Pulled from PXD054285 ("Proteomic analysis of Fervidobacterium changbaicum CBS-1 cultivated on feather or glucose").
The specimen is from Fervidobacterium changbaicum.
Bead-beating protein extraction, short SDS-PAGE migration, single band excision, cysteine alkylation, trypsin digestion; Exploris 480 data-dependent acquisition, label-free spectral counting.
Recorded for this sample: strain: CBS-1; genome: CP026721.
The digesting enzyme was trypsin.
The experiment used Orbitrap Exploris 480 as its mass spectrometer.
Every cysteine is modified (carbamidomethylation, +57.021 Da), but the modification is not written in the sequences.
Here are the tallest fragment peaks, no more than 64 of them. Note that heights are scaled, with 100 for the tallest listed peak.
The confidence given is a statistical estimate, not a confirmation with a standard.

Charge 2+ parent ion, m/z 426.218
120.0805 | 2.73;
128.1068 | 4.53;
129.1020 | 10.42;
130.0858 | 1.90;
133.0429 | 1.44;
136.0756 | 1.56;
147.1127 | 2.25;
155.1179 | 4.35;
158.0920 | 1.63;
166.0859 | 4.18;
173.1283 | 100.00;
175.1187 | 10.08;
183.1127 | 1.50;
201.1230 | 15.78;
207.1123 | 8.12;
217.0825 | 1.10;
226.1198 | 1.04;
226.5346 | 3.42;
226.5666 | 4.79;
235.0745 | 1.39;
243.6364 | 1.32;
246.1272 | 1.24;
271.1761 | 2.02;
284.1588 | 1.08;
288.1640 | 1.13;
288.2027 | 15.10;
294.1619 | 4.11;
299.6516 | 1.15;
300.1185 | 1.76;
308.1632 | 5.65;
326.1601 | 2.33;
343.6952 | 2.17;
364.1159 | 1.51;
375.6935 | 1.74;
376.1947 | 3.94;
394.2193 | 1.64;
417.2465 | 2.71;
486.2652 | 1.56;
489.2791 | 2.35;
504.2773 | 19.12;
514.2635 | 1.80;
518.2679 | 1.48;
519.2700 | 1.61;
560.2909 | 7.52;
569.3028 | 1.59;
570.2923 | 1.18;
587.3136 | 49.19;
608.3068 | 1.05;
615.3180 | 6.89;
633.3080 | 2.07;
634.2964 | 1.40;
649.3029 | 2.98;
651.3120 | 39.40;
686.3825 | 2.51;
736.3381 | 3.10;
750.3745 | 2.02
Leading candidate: TVM[+15.9949]SEIR
Probability correct: 0.99
Matched intensity: 74%
Bond coverage: 6 of 6
Source protein: Pyridoxal 5'-phosphate synthase subunit PdxS (pdxS, A0ABX5QT63)
Precursor neutral mass: 850.421 Da
Residues whose order the peaks leave open: none
Peak assignments: y1-NH3 (158.0920), a2 (173.1283), y1 (175.1187), b2-H2O (183.1127), b2 (201.1230), internal-SE (217.0825), internal-M[+15.9949]S (235.0745), y4-H2O^2 (243.6364), y2-NH3 (271.1761), b3-CH4SO (284.1588), y2 (288.2027), y5-CH4SO^2 (294.1619), y5^2 (326.1601), y6-CH4SO^2 (343.6952), internal-M[+15.9949]SE (364.1159), y6^2 (375.6935), parent-CH4SO^2 (394.2193), y3 (417.2465), y4-H2O (486.2652), y4 (504.2773), y5-CH4SO (587.3136), y5-H2O (633.3080), y5 (651.3120), y6-CH4SO (686.3825), y6 (750.3745)